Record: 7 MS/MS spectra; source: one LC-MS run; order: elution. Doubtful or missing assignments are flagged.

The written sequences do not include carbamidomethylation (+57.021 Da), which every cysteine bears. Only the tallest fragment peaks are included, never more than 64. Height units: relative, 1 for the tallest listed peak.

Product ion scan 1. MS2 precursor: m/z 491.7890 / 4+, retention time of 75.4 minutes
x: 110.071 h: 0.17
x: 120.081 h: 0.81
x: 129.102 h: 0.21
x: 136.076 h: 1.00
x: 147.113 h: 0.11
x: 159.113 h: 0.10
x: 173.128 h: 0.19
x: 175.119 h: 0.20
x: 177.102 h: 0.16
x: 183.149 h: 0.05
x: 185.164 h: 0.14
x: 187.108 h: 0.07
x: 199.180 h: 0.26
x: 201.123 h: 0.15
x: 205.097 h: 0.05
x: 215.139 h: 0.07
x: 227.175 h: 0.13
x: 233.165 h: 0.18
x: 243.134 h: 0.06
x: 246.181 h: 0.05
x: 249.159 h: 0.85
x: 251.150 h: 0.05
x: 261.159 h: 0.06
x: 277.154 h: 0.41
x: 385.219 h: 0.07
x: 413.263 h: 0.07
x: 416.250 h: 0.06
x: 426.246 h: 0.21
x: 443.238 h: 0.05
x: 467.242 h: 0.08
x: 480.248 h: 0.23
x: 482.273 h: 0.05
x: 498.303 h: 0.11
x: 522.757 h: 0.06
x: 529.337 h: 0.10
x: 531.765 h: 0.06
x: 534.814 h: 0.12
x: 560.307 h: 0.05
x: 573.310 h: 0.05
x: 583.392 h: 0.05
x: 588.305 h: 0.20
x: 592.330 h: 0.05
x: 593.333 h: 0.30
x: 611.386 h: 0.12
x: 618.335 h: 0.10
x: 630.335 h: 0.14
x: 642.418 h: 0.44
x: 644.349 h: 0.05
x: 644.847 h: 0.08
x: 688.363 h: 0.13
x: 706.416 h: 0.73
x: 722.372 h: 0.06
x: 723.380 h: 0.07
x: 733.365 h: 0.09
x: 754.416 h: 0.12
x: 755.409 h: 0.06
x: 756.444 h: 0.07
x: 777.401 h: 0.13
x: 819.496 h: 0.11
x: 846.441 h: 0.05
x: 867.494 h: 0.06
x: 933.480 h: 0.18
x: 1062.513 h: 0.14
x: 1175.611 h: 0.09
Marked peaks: H immonium (110.07); b2-NH3(2+) (120.08); y1 (175.12); b3 (385.22); b4 (498.30); a5 (583.39); b5 (611.39); y6 (754.42); y7 (867.49)
Sequences that fit:
- RVELLIFSHLHELSLR isolated at M+2 (prob. 60%)
- LPVIDPISGNALYILTHK (prob. 5%)
More than one peptide fits the precursor and some of the fragments.

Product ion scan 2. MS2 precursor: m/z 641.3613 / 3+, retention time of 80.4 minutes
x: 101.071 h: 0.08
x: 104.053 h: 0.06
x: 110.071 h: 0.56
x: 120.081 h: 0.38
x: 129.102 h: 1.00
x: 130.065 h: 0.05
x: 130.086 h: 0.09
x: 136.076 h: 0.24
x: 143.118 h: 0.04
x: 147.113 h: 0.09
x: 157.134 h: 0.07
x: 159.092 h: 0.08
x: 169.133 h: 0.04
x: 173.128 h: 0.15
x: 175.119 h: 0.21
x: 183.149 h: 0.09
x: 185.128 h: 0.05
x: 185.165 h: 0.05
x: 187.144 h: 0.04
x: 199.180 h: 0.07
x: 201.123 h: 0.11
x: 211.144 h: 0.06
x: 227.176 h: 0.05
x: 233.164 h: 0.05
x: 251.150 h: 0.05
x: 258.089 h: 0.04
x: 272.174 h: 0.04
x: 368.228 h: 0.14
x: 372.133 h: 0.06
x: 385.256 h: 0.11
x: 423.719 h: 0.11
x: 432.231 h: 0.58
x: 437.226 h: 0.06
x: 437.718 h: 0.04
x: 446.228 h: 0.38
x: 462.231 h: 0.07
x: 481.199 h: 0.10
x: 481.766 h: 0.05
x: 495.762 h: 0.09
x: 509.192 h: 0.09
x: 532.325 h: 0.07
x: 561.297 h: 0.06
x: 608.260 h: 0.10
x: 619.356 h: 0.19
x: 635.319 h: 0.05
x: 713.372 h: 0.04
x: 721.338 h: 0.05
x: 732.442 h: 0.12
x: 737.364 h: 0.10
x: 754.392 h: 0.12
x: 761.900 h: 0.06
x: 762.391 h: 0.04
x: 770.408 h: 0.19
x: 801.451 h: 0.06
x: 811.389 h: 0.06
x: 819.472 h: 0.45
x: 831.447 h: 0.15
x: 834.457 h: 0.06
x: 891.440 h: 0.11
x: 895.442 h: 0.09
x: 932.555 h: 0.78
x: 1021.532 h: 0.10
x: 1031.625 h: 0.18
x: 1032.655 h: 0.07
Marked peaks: H immonium (110.07); F immonium (120.08); internal LS-CO (173.13); y1 (175.12); internal PI-CO (183.15); internal LS (201.12); internal PI (211.14); a2 (227.18); internal PC (258.09); y3-NH3 (368.23); internal PCN (372.13); y3 (385.26); b7-H2O(2+) (437.23); b7-NH3(2+) (437.72); b7(2+) (446.23); b8(2+) (495.76); internal PCNH (509.19); y4 (532.33); internal PCNHV (608.26); y5 (619.36); y12-NH3(2+) (713.37); y6 (732.44); b6-NH3 (737.36); b6 (754.39); y13-NH3(2+) (761.90); y13(2+) (770.41); y7 (819.47); y14(2+) (834.46); y8 (932.56); y9 (1031.63)
Sequences that fit:
- (fo)-IIKPCNHVLSLSFPIR (prob. 80%)

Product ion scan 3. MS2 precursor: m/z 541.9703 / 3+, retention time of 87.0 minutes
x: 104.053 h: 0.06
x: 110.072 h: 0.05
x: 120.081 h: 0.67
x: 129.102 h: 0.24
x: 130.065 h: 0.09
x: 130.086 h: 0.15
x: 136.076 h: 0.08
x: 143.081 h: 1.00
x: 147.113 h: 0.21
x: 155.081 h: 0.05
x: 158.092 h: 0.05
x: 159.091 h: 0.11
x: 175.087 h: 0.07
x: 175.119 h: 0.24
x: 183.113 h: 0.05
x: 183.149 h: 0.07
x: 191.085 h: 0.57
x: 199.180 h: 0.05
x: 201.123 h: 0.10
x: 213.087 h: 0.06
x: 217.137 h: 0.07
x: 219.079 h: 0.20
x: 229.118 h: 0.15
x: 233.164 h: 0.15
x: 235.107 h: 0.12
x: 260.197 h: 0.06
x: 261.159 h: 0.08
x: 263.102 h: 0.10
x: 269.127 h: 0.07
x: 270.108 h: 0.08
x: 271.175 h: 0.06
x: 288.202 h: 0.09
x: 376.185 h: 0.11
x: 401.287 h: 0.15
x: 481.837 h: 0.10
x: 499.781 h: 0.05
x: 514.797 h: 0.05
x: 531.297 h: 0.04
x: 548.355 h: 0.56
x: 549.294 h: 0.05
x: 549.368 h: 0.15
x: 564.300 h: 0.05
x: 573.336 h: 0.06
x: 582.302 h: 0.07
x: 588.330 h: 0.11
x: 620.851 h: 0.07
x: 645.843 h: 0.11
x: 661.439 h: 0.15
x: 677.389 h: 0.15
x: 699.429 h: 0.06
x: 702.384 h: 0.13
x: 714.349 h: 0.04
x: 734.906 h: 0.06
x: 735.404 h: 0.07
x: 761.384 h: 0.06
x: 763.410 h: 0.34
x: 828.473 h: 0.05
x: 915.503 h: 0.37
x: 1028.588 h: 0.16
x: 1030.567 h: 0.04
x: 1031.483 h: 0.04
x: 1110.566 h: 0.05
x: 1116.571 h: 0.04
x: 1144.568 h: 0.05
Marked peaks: F immonium (120.08); Y immonium (136.08); y1-NH3 (158.09); W immonium (159.09); y1 (175.12); y2-NH3 (271.18); y2 (288.20); y3 (401.29); b5-H2O (531.30); y4 (548.36); y5 (661.44); b7 (761.38)
Sequences that fit:
- KVGYTPDW(ox)IFLLR (prob. 90%)
Chemical formula: C79H118N18O19
Theoretical neutral mass: 1622.8821 Da

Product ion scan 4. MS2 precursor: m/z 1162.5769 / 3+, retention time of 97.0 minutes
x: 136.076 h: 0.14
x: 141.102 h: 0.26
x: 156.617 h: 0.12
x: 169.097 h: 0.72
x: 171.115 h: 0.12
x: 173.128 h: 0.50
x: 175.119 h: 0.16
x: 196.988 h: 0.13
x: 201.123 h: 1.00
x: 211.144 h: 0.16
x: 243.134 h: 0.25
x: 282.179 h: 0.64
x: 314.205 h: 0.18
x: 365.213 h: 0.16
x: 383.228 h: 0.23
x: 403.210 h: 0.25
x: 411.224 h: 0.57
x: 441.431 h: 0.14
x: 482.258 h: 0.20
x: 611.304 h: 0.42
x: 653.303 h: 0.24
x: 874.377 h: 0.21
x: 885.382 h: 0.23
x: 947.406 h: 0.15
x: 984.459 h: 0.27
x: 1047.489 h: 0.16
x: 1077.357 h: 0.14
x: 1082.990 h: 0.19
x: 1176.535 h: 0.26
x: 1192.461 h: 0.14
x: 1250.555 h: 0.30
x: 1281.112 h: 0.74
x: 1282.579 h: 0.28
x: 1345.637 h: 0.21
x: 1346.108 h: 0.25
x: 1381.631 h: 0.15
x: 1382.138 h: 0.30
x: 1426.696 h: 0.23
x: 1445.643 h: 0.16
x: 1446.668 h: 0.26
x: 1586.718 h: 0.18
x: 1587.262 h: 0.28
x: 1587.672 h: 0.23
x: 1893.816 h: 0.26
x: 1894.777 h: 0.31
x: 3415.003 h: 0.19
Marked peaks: Y immonium (136.08); internal PA-CO (141.10); internal PA (169.10); a2 (173.13); y1 (175.12); b2 (201.12); internal LP (211.14); internal LE (243.13); internal LPA (282.18); b3 (314.21); y3 (403.21); internal PALE (411.22); internal PALEA (482.26); internal PALEAE (611.30); y5 (653.30); y7 (885.38); y16(2+) (947.41); y8 (984.46); y18(2+) (1047.49); y19(2+) (1082.99); y10 (1250.56); y22(2+) (1281.11); y23(2+) (1345.64); y25(2+) (1445.64); y16 (1893.82)
Sequences that fit:
- SLLPALEAEPLWATVFGSQSHHEVTMSYPMR isolated at M+1 (prob. 90%)
Chemical formula: C157H238N40O46S2
Theoretical neutral mass: 3483.6955 Da

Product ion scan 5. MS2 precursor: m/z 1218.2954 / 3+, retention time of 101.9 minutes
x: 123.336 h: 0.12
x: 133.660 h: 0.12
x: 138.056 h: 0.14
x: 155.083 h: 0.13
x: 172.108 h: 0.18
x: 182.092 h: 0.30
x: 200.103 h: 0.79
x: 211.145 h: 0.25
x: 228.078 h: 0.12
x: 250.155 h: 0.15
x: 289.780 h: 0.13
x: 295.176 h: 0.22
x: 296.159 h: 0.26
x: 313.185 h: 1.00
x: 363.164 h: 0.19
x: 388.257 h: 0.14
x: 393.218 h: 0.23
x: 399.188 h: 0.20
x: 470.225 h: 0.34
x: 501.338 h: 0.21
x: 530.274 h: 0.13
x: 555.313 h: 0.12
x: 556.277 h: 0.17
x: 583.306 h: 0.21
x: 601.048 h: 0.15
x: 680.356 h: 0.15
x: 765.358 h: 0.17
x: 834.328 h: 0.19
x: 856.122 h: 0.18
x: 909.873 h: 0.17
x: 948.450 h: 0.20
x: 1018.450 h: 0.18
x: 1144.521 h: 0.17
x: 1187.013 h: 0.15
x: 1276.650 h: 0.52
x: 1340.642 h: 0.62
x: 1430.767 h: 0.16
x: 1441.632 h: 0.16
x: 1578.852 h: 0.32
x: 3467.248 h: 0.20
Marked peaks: a2 (172.11); b2-H2O (182.09); b2 (200.10); b3-H2O (295.18); b3-NH3 (296.16); b3 (313.19); y3 (393.22); internal PTEAAI (583.31); y6 (680.36); b8-NH3 (765.36); y10 (1144.52); y12-CH4SO (1276.65); y12 (1340.64)
Sequences that fit:
- QALPTEAAILTLAPHSSYFDAIPVTMTMSSIVM(ox)K isolated at M+2 (prob. 60%)

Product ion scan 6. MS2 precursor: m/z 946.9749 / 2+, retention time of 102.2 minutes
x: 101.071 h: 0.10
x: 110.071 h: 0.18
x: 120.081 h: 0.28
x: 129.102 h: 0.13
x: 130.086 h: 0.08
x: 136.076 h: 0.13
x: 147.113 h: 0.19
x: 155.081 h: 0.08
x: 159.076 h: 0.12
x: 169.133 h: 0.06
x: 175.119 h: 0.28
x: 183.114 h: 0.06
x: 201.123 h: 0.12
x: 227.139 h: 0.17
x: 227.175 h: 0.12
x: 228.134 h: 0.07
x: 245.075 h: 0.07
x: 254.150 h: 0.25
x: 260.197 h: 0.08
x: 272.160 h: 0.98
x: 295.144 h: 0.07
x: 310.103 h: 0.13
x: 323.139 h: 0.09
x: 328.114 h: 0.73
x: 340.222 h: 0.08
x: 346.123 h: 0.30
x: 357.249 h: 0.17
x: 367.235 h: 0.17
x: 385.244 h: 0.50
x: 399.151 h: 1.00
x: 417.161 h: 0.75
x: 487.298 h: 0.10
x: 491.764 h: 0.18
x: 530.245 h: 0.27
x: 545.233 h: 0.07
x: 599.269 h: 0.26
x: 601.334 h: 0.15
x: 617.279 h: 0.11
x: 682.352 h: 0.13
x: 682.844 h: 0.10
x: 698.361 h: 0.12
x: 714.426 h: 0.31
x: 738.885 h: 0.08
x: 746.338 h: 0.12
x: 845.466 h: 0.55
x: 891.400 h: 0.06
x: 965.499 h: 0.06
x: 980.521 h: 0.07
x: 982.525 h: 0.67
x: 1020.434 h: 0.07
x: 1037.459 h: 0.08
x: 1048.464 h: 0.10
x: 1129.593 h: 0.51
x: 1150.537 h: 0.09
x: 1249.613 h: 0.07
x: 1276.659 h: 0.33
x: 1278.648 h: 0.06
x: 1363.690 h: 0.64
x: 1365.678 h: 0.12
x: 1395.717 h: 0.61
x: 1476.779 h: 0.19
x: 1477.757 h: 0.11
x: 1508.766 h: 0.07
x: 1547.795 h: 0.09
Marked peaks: H immonium (110.07); F immonium (120.08); y1 (175.12); internal LS-H2O (183.11); internal LS (201.12); internal LN (228.13); b2 (245.08); internal ALS-H2O (254.15); internal ALS (272.16); internal FF (295.14); b3-H2O (328.11); b3 (346.12); b4-H2O (399.15); b4 (417.16); y5 (487.30); y9(2+) (491.76); b5 (530.25); b6-H2O (599.27); y6 (601.33); b6 (617.28); y12(2+) (682.35); y7 (714.43); y13(2+) (738.89); b7-H2O (746.34); y8 (845.47); y9-NH3 (965.50); y9 (982.53); b9 (1048.46); y10 (1129.59); y11 (1276.66); y12 (1363.69); y13 (1476.78)
Sequences that fit:
- (fo)-DTTALSFFHMLNGAALR (prob. 85%)
Chemical formula: C84H129N23O25S
Theoretical neutral mass: 1891.9251 Da

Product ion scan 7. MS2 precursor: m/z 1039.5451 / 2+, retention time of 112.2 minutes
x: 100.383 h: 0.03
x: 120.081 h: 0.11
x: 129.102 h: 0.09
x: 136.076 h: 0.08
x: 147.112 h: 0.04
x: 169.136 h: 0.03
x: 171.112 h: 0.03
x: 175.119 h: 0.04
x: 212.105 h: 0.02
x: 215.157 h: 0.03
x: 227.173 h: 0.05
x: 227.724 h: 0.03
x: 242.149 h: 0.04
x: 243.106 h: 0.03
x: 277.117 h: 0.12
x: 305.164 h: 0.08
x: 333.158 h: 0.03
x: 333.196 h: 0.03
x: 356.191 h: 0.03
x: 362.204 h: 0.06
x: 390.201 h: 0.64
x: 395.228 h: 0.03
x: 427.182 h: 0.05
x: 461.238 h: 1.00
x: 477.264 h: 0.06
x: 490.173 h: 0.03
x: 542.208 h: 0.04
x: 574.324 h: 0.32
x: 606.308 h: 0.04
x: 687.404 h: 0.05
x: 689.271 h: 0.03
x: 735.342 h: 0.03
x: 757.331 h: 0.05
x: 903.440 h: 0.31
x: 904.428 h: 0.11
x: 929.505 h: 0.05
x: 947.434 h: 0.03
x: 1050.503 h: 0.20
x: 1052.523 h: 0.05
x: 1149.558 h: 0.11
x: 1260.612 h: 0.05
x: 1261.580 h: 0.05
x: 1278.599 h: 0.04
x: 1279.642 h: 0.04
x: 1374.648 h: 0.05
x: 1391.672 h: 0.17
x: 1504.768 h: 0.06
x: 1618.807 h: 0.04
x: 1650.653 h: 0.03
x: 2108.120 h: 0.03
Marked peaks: F immonium (120.08); y1-H2O (129.10); y1 (147.11); internal LI (227.17); internal NQ (243.11); b2 (277.12); internal INQ (356.19); a3 (362.20); b3 (390.20); internal PAEE (427.18); b4 (461.24); y4 (477.26); internal PAEED (542.21); b5 (574.32); y5 (606.31); b6 (687.40); y6 (735.34); y8 (903.44); b8 (929.51); y9 (1050.50); y10 (1149.56); y11-NH3 (1260.61); y12-NH3 (1374.65); y12 (1391.67); y13 (1504.77)
Sequences that fit:
- (fo)-TFLALINQVFPAEEDSKK (prob. 90%)
Chemical formula: C95H148N22O30
Theoretical neutral mass: 2077.0732 Da

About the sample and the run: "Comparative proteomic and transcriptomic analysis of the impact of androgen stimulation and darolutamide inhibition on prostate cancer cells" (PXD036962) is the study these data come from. The analysed material came from Homo sapiens. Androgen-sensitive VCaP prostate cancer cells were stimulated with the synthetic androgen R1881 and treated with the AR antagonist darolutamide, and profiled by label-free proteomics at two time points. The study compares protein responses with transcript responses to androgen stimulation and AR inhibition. Sample conditions: strain: VCaP; material: prostate cancer cell line. Protein digestion was performed with trypsin. Fragmentation by HCD; spectra measured on Q Exactive Plus.